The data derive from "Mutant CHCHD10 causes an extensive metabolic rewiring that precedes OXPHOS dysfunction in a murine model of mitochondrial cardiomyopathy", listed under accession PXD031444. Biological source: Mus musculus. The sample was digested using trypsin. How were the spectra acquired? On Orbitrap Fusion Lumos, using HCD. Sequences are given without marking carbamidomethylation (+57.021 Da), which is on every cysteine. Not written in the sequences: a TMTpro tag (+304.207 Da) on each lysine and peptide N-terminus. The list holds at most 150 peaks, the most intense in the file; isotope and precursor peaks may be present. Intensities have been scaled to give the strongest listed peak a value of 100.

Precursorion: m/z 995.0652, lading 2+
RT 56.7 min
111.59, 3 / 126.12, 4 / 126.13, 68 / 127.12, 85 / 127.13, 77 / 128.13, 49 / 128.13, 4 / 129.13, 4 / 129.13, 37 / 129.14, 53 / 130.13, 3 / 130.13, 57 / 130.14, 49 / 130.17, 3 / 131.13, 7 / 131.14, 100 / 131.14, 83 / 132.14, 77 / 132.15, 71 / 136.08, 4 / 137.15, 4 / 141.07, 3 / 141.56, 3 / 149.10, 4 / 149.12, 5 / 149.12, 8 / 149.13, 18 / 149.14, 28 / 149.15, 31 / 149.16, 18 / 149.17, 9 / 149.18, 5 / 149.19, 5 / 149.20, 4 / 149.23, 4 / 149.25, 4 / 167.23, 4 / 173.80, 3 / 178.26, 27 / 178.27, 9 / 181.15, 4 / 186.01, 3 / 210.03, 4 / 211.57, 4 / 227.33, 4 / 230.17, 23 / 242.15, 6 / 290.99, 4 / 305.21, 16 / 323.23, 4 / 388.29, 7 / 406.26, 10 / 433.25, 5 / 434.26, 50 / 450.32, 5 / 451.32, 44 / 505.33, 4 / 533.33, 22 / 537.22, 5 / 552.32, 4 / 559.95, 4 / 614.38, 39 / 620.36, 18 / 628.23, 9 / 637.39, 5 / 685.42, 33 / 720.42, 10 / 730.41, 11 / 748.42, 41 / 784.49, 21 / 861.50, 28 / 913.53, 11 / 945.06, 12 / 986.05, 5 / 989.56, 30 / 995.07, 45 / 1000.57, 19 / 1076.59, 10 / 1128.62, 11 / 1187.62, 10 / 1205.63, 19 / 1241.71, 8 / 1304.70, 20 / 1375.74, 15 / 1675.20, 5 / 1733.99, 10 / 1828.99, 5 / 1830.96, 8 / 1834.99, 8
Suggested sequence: EVSQLQSEVAYK (confidence 99%)
Molecular formula: C76[13C]14H147N17[15N]4O28 | Mass error: +4.2 ppm | Explained intensity: 80% | Bonds covered: 11 of 11 | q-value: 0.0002 | From protein: Nebulette (Nebl, Q0II04) | Position in protein: 116-127 | Species: Mus musculus | Order not shown by the fragments: none
Assignments: reporter ion = 126.12; reporter ion = 126.13; reporter ion = 127.12; reporter ion = 127.13; reporter ion = 128.13; reporter ion = 128.13; reporter ion = 129.13; reporter ion = 129.13; reporter ion = 129.14; reporter ion = 130.13; reporter ion = 130.13; reporter ion = 130.14; reporter ion = 131.13; reporter ion = 131.14; reporter ion = 131.14; reporter ion = 132.14; reporter ion = 132.15; imm. Y = 136.08; int. QL = 242.15; whole tag = 305.21; a1 = 406.26; b1 = 434.26; y1 = 451.32; a2 = 505.33; b2 = 533.33; y2 = 614.38; b3 = 620.36; y3 = 685.42; a4 = 720.42; b4-18 = 730.41; b4 = 748.42; y4 = 784.49; b5 = 861.50; y5 = 913.53; b6 = 989.56; p^2+ = 995.07; y6 = 1000.57; b7 = 1076.59; y7 = 1128.62; b8-18 = 1187.62; b8 = 1205.63; y8 = 1241.71; b9 = 1304.70; b10 = 1375.74